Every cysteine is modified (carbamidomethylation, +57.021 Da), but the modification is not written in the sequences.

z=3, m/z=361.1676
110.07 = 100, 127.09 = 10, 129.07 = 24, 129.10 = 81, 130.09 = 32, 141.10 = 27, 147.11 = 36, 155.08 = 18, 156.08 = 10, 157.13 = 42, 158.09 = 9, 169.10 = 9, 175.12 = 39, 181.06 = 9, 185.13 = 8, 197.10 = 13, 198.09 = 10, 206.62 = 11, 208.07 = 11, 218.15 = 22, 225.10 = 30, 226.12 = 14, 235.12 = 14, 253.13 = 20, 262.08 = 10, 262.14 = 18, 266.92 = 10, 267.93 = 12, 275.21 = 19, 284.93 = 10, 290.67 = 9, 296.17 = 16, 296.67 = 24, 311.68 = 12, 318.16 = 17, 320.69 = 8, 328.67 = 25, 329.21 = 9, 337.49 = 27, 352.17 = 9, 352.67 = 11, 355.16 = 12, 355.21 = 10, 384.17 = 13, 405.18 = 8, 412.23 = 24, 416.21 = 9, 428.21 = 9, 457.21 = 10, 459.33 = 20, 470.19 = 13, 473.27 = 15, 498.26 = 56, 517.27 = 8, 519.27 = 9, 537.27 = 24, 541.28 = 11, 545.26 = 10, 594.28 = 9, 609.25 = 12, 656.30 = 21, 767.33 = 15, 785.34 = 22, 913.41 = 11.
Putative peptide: APGAEDEGHAK [99%]
Modifications: none
Formula: C44H68N14O18
Intensity explained: 45%
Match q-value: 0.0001
Protein match: WD repeat-containing protein 53 (Wdr53, Q9DB94)
Position in protein: 304-314
Precursor neutral mass: 1080.481 Da
Residues whose order the peaks leave open: none
Peak labels: immonium H = 110.07 | y1-H2O = 129.10 | y1 = 147.11 | y1-NH3 = 130.09 | a2 = 141.10 | y10(3+) = 337.49 | y4 = 412.23 | y7 = 785.34 | y2 = 218.15 | y6 = 656.30 | y5-H2O(2+) = 262.14 | y7-H2O = 767.33 | b3 = 226.12 | y7-H2O(2+) = 384.17 | int PGAED = 470.19 | p-H2O(3+) = 355.16 | y9 = 913.41 | y5 = 541.28 | y4(2+) = 206.62 | y3 = 355.21 | y9(2+) = 457.21 | b2 = 169.10

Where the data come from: The biological material was derived from Mus musculus. For digestion, trypsin was used. For these measurements the instrument was Orbitrap Exploris 480 and fragmentation was done by HCD.